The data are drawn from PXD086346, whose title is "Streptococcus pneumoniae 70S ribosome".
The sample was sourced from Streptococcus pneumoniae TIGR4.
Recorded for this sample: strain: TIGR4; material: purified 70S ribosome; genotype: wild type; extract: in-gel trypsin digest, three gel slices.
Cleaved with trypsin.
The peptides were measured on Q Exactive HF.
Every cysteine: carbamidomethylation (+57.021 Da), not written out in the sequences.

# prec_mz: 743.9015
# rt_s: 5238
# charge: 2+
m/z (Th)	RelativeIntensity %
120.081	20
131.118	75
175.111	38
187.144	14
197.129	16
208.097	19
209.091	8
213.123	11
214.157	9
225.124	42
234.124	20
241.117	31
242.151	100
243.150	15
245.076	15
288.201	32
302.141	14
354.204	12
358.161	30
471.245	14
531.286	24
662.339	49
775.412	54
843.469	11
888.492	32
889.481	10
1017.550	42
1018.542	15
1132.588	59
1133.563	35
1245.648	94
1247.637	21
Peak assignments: b2 (242.151), y10 (1245.648), y9 (1132.588), y6 (775.412), y5 (662.339), b2-NH3 (225.124), y8 (1017.550), y7 (888.492), y2 (288.201), internal IDE (358.161), y4 (531.286), internal DE (245.076), internal IDEL (471.245), a2 (214.157)
Proposed peptides:
#1 LQIDELLMNELR (high)
Modified residues: none
Elemental formula: C64H111N17O21S
Theoretical neutral mass: 1485.7861 Da
Error: +1.6 ppm
Bonds covered: 8 of 11
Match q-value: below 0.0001
Protein: Signal recognition particle protein (ffh, A0A0H2UQC2)
Protein's organism: Streptococcus pneumoniae
Residues the ladder does not order: L1-Q2, N9-E10, L11-R12